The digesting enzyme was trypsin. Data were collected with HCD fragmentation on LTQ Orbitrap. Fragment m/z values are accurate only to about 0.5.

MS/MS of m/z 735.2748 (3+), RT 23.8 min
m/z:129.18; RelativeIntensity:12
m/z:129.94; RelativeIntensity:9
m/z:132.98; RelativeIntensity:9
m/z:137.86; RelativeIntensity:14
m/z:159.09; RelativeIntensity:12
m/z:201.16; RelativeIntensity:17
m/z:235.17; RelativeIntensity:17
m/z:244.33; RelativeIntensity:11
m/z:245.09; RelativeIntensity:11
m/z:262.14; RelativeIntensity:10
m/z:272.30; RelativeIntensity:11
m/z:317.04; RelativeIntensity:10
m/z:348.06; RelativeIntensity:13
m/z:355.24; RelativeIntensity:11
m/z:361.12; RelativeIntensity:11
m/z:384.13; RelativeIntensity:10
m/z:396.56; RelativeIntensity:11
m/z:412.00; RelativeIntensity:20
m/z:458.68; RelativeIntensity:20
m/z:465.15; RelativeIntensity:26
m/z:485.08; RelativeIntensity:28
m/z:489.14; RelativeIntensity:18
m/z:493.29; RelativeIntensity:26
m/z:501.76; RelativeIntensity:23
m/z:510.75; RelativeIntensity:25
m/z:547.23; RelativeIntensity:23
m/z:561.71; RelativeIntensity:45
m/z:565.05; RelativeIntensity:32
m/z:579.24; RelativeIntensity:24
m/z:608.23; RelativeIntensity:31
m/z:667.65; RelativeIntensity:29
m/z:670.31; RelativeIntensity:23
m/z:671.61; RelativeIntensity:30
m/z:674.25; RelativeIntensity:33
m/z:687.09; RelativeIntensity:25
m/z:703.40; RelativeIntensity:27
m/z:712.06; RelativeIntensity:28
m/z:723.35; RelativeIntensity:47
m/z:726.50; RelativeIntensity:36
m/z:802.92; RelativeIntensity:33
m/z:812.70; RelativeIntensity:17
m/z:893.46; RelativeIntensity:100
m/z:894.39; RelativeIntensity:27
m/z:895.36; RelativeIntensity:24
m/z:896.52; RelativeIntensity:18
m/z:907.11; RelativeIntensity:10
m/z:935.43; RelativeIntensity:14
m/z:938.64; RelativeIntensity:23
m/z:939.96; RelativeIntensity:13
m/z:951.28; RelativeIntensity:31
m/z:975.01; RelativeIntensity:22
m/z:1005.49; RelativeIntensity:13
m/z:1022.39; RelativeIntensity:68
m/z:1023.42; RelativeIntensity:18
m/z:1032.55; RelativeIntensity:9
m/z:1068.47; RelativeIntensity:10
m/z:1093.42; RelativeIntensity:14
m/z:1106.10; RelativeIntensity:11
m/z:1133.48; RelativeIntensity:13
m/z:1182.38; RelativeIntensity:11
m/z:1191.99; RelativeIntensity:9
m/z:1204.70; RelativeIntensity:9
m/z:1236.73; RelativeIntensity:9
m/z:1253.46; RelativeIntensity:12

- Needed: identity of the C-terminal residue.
  Arginine (R).

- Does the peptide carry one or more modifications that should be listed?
  Yes, the peptide is modified: oxidation on M1, carbamidomethylation on C2, carbamidomethylation on C8 and carbamidomethylation on C15.

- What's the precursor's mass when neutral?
  Using (m/z − 1.00728) × 3, the mass is 2202.803 Da.

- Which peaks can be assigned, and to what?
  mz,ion
262.14,y2
493.29,y4
547.23,y10++
579.24,b4
608.23,y5
723.35,y6
893.46,y8
894.39,y8 M+1
951.28,b7
1022.39,y9
1023.42,y9 M+1
1093.42,y10 or b8-H2O
1182.38,b9
1253.46,y11

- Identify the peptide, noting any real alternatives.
  M(ox)C(cam)RDQDEC(cam)AEGLDDC(cam)ASR [high, 99%]

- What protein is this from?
  Fibrillin-2b isoform X2 (fbn2b, A0AC58IF03), residues 2251 to 2268; it is shared, with other genes numbering 1.

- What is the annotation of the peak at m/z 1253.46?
  The peak at m/z 1253.46 is y11: the last 11 residues (CAEGLDDCASR), charge 1+.

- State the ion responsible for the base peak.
  The peak at m/z 893.46 comes from y8, that is, the last 8 residues (GLDDCASR), charge 1+.

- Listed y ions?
  y2, y4, y5, y6, y8, y9, y10 and y11.